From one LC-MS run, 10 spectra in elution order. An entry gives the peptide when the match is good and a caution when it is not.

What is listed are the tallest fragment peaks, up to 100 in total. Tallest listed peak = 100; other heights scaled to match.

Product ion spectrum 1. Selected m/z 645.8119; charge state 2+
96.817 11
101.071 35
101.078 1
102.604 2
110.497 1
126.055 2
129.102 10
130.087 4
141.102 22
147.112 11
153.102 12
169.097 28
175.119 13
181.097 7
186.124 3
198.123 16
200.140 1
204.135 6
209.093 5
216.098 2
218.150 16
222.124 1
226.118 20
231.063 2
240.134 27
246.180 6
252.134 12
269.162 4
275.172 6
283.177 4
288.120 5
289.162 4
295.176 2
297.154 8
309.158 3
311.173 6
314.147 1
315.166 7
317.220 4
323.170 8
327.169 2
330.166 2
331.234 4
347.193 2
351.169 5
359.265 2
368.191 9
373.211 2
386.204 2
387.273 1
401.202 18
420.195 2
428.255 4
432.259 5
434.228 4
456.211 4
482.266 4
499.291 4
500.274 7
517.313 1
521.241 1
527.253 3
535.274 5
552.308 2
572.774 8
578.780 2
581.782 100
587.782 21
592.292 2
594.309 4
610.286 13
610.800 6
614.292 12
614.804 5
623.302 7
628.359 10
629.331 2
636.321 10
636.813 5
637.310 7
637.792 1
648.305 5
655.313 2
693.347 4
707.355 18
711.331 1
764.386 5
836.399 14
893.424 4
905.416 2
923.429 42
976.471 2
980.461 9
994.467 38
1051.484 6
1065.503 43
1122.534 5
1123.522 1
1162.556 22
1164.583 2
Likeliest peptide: (+57.02)-APAASEATTSEAK
Certainty: fair
Peak labels: [(147.112, "y1"), (218.150, "y2"), (347.193, "y3"), (434.228, "y4"), (535.274, "y5"), (636.321, "y6"), (707.355, "y7"), (836.399, "y8"), (923.429, "y9"), (994.467, "y10"), (1065.503, "y11"), (1162.556, "y12"), (581.782, "y12++"), (226.118, "b2"), (297.154, "b3"), (368.191, "b4"), (129.102, "y1-H2O"), (130.087, "y1-NH3"), (200.140, "y2-H2O"), (330.166, "y3-NH3"), (905.416, "y9-H2O"), (572.774, "y12-H2O++"), (101.071, "a1"), (198.123, "a2"), (269.162, "a3"), (636.813, "precursor-H2O++"), (141.102, "int PA-CO"), (169.097, "int PA"), (240.134, "int PAA"), (288.120, "int ASE"), (456.211, "int PAASE"), (637.310, "precursor-H2O++ 13C")]

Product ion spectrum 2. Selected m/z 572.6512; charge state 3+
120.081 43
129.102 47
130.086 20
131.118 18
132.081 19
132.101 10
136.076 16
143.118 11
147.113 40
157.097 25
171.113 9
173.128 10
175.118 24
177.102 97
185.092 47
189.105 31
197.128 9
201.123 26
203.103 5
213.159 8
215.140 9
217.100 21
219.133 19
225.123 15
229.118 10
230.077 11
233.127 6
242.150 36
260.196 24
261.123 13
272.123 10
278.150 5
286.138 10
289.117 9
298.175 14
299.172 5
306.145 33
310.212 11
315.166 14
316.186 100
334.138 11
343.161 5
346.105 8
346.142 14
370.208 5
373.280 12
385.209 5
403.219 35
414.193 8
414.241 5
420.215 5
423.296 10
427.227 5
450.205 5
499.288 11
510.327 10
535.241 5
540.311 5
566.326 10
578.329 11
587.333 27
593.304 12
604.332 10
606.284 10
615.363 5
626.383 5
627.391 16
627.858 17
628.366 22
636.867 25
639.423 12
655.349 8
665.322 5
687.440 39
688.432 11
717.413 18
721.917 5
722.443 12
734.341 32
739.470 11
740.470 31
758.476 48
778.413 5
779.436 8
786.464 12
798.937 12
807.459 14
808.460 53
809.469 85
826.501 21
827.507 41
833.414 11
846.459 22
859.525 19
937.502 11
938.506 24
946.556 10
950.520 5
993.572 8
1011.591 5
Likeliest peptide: LQQGIDNSTANSILIK via the M+1 peak
Certainty: firm
Calculated mass: 1713.9261 Da | Matched intensity: 20%
Peak labels: [(147.113, "y1"), (260.196, "y2"), (373.280, "y3"), (687.440, "y6"), (758.476, "y7"), (859.525, "y8"), (946.556, "y9"), (242.150, "b2"), (370.208, "b3"), (427.227, "b4"), (540.311, "b5"), (129.102, "y1-H2O"), (130.086, "y1-NH3"), (740.470, "y7-H2O"), (225.123, "b2-NH3")]

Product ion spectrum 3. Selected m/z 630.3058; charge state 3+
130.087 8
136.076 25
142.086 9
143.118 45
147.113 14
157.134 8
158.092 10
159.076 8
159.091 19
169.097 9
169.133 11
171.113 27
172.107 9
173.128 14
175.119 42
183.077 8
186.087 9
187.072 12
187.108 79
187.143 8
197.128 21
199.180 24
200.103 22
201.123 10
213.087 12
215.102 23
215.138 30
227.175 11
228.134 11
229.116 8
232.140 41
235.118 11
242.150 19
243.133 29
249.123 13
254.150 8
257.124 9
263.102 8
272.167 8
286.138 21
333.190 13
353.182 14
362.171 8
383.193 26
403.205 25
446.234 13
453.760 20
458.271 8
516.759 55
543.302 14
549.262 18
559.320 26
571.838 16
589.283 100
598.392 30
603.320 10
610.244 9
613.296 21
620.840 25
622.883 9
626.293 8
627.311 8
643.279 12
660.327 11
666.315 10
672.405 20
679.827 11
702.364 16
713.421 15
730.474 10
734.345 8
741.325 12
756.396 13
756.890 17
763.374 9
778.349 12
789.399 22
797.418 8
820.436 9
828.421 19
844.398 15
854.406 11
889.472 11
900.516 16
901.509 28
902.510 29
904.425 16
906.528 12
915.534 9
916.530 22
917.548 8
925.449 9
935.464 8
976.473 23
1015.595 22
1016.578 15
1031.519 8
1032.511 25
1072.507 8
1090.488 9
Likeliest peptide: ELQQQGLDADSIWNNR via the M+2 peak
Certainty: firm
Calculated mass: 1885.8919 Da | Matched intensity: 22%
Peak labels: [(175.119, "y1"), (403.205, "y3"), (589.283, "y4"), (702.364, "y5"), (789.399, "y6"), (904.425, "y7"), (1090.488, "y9"), (243.133, "b2"), (627.311, "b5"), (797.418, "b7"), (158.092, "y1-NH3"), (353.182, "b3-H2O"), (666.315, "b6-H2O"), (215.138, "a2"), (286.138, "int GLD"), (159.091, "Imm-W")]

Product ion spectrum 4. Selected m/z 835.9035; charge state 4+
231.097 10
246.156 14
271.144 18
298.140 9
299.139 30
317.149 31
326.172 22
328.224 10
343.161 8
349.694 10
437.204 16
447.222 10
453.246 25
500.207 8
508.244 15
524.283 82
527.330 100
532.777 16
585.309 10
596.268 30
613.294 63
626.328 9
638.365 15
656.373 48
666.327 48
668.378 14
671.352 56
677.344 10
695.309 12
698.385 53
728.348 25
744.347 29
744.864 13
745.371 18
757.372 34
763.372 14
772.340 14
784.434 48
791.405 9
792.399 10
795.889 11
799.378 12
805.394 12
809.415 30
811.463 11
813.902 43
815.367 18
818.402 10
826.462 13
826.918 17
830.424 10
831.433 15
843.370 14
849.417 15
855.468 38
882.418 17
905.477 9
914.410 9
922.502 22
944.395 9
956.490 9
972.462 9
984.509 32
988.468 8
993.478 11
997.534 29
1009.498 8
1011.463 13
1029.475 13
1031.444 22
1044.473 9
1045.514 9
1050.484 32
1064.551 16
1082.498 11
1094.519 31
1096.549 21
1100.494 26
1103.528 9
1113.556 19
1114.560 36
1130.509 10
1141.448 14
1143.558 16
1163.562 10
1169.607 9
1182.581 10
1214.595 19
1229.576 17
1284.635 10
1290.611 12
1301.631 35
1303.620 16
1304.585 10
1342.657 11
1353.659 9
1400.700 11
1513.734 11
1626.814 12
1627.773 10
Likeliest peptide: AAQDNLPVLSDTDATEAPEVSTEEAQEPALAR via the M+2 peak
Certainty: firm
Calculated mass: 3337.5798 Da | Matched intensity: 37%
Peak labels: [(246.156, "y2"), (527.330, "y5"), (656.373, "y6"), (784.434, "y7"), (855.468, "y8"), (984.509, "y9"), (1113.556, "y10"), (1214.595, "y11"), (1301.631, "y12"), (1400.700, "y13"), (1626.814, "y15"), (813.902, "y15++"), (849.417, "y16++"), (271.144, "b3"), (500.207, "b5"), (613.294, "b6"), (809.415, "b8"), (922.502, "b9"), (638.365, "y6-H2O"), (805.394, "y15-NH3++"), (596.268, "b6-NH3"), (791.405, "b8-H2O"), (905.477, "b9-NH3"), (298.140, "int EAP"), (326.172, "int PEV"), (343.161, "int DNL"), (1114.560, "y10 13C")]

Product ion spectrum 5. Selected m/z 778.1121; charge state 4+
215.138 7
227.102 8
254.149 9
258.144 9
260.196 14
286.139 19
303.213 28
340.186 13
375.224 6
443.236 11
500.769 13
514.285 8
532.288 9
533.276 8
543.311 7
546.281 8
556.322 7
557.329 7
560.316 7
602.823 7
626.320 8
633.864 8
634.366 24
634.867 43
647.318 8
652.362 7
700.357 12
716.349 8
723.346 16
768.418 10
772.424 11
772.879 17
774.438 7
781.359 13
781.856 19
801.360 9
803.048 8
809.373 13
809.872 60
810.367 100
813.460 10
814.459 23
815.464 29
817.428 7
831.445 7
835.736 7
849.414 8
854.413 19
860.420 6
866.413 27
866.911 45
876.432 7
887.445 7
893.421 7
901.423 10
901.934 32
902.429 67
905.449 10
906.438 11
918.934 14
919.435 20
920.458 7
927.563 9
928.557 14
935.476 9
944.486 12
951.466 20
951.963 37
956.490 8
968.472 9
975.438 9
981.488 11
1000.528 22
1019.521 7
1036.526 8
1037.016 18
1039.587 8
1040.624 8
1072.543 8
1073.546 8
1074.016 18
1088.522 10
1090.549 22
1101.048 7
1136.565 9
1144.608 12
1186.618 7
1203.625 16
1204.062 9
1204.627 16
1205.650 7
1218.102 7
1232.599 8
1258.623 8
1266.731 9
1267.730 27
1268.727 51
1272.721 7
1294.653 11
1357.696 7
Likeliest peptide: DVSMQVAAC(+57.02)PNVEYVSTDDIPDEIRER via the M+1 peak
Certainty: good
Calculated mass: 3107.4176 Da | Matched intensity: 11%
Peak labels: [(817.428, "y6"), (514.285, "y8++"), (723.346, "y12++"), (772.879, "y13++"), (854.413, "y14++"), (918.934, "y15++"), (968.472, "y16++"), (1074.016, "y18++"), (716.349, "y18+++"), (443.236, "y3-NH3"), (556.322, "y4-NH3"), (557.329, "y4-NH3 13C"), (919.435, "y15++ 13C")]

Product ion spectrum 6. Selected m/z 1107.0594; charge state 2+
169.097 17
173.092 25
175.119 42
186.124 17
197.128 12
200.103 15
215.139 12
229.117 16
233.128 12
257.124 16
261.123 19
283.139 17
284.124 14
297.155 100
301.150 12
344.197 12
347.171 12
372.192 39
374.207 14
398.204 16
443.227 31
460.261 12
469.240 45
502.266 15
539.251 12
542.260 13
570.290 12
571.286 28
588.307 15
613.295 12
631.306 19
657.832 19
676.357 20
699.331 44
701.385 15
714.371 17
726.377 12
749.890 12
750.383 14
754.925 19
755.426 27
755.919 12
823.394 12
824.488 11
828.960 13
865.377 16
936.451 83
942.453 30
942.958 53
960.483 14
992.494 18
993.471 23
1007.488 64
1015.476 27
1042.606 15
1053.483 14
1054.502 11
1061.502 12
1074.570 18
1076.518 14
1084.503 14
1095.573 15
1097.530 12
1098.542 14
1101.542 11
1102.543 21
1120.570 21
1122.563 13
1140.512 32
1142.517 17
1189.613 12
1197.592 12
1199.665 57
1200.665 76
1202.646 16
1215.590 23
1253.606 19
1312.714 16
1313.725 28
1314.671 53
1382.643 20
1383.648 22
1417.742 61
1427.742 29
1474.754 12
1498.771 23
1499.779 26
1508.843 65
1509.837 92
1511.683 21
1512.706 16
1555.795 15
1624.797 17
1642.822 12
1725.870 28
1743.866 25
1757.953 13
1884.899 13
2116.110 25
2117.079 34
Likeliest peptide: NAFGFGGHNISLVLAGSTPAQPG via the M+1 peak
Certainty: firm
Calculated mass: 2211.1073 Da | Matched intensity: 22%
Peak labels: [(173.092, "y2"), (301.150, "y3"), (372.192, "y4"), (469.240, "y5"), (570.290, "y6"), (1015.476, "b10"), (1215.590, "b12"), (1314.671, "b13"), (657.832, "b13++"), (1427.742, "b14"), (714.371, "b14++"), (1498.771, "b15"), (749.890, "b15++"), (1555.795, "b16"), (1642.822, "b17"), (1743.866, "b18"), (283.139, "y3-H2O"), (284.124, "y3-NH3"), (1084.503, "b11-H2O"), (1197.592, "b12-H2O"), (1624.797, "b17-H2O"), (1725.870, "b18-H2O"), (1499.779, "b15 13C")]

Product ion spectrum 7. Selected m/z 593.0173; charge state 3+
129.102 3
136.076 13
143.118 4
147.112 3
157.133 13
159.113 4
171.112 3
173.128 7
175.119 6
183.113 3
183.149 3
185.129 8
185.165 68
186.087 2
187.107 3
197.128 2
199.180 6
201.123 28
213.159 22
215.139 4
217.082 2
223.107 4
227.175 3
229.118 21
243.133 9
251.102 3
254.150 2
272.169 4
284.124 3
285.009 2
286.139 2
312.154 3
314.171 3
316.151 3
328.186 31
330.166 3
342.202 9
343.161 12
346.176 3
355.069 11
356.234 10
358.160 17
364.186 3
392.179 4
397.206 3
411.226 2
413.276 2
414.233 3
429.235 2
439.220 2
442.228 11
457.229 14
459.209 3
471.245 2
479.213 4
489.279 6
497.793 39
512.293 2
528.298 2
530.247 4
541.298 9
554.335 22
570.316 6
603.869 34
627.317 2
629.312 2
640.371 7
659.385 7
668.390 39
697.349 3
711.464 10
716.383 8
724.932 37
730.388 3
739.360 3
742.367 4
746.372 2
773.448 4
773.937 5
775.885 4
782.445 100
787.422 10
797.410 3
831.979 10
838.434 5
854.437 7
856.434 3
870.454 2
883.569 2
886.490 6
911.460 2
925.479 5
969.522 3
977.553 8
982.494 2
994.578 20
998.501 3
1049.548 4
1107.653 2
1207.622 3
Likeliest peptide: LVDLEVIPADLLGRPR via the M+1 peak
Certainty: firm
Calculated mass: 1775.0305 Da | Matched intensity: 69%
Peak labels: [(175.119, "y1"), (272.169, "y2"), (711.464, "y6"), (356.234, "y6++"), (994.578, "y9"), (497.793, "y9++"), (1107.653, "y10"), (554.335, "y10++"), (603.869, "y11++"), (668.390, "y12++"), (724.932, "y13++"), (782.445, "y14++"), (831.979, "y15++"), (213.159, "b2"), (328.186, "b3"), (570.316, "b5"), (977.553, "y9-NH3"), (489.279, "y9-NH3++"), (659.385, "y12-H2O++"), (773.937, "y14-NH3++"), (185.165, "a2"), (143.118, "int LG-CO"), (171.112, "int LG"), (199.180, "int LL-CO"), (201.123, "int DL-CO"), (215.139, "int LE-CO"), (227.175, "int LL"), (229.118, "int DL"), (243.133, "int LE"), (284.124, "int PAD"), (342.202, "int LEV"), (358.160, "int DLE"), (397.206, "int IPAD"), (457.229, "int VDLE")]

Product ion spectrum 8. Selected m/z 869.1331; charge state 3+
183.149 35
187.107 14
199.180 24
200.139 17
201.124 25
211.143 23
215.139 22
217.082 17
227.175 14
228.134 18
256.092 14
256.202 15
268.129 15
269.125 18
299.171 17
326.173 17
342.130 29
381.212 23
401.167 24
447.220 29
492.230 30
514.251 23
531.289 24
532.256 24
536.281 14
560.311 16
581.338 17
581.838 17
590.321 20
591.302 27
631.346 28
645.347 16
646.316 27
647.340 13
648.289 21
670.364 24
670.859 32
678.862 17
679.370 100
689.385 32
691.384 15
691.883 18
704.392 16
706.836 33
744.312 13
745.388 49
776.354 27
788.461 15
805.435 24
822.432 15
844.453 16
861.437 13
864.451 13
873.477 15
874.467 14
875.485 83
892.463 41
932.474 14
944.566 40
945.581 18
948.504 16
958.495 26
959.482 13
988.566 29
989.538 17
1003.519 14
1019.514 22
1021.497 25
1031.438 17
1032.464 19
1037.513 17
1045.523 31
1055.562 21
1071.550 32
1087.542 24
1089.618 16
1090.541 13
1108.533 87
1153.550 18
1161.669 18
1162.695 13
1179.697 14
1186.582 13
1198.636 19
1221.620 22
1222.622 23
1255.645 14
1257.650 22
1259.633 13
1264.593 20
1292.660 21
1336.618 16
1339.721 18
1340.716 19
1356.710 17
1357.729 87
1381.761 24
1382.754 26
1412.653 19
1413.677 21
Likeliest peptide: TTDTIIFSASPIPGNTISVVNTIDK via the M+1 peak
Certainty: good
Calculated mass: 2603.3694 Da | Matched intensity: 28%
Peak labels: [(590.321, "y5"), (689.385, "y6"), (788.461, "y7"), (875.485, "y8"), (988.566, "y9"), (1089.618, "y10"), (1357.729, "y13"), (679.370, "y13++"), (532.256, "b5"), (645.347, "b6"), (1037.513, "b10"), (1339.721, "y13-H2O"), (1340.716, "y13-NH3"), (670.364, "y13-H2O++"), (670.859, "y13-NH3++"), (401.167, "b4-H2O"), (514.251, "b5-H2O"), (861.437, "b8-H2O"), (932.474, "b9-H2O"), (1019.514, "b10-H2O"), (269.125, "int PGN")]

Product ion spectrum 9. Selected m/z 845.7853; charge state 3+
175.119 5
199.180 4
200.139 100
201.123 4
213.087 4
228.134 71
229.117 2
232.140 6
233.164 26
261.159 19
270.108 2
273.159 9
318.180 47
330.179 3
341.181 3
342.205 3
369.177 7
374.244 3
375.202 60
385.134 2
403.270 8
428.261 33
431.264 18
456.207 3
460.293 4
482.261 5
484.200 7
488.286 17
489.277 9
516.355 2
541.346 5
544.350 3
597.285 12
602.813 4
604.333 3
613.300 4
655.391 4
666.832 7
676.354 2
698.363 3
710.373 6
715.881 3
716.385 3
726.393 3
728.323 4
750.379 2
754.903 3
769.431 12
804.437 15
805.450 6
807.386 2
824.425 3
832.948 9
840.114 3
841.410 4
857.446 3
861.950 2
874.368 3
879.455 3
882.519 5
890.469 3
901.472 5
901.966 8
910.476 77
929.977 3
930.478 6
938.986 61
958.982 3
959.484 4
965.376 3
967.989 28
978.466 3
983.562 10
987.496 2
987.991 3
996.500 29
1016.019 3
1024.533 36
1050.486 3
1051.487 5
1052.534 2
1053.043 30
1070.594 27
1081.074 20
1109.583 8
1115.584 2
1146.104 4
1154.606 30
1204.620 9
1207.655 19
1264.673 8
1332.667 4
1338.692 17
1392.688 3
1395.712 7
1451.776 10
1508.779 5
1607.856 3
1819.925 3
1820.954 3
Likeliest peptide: no confident match

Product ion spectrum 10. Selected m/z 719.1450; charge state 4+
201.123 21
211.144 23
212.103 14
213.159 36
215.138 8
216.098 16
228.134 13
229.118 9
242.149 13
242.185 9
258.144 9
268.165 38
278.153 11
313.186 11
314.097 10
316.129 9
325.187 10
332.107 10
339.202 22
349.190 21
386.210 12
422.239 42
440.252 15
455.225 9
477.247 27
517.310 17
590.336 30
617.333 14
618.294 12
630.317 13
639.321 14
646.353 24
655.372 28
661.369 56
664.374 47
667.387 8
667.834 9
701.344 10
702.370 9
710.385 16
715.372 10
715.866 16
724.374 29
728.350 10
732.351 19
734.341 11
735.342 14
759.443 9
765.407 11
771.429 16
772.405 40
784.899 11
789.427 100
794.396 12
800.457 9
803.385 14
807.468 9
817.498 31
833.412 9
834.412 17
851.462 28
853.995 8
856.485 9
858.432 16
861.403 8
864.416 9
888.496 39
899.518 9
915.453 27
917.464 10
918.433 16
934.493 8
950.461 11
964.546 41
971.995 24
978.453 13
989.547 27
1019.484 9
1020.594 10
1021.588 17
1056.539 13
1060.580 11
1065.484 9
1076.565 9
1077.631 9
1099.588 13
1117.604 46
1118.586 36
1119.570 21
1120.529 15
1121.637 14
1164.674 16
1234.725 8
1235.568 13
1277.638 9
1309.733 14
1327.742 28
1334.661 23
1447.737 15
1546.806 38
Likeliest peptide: VLNGLK(+58.01)ETYNSLGVPIGATVQAIQAMK
Certainty: fair
Peak labels: [(278.153, "y2"), (349.190, "y3"), (477.247, "y4"), (590.336, "y5"), (661.369, "y6"), (789.427, "y7"), (888.496, "y8"), (989.547, "y9"), (1060.580, "y10"), (1117.604, "y11"), (1327.742, "y13"), (664.374, "y13++"), (213.159, "b2"), (1076.565, "b9"), (1277.638, "b11"), (639.321, "b11++"), (1447.737, "b13"), (724.374, "b13++"), (1546.806, "b14"), (772.405, "y7-NH3"), (1099.588, "y11-H2O"), (1309.733, "y13-H2O"), (655.372, "y13-H2O++"), (630.317, "b11-H2O++"), (715.372, "b13-H2O++"), (715.866, "b13-NH3++"), (934.493, "b18-NH3++"), (201.123, "int SL"), (211.144, "int PI"), (228.134, "int LN"), (242.149, "int IQ"), (258.144, "int SLG"), (268.165, "int PIG"), (313.186, "int QAI"), (339.202, "int PIGA"), (440.252, "int PIGAT")]

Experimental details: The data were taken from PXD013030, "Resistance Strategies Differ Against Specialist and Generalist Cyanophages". Conditions of this sample: organism: Synechococcus; treatment: cyanophage infection. Digestion protease: trypsin. Spectra were acquired by HCD fragmentation; the instrument was Q Exactive.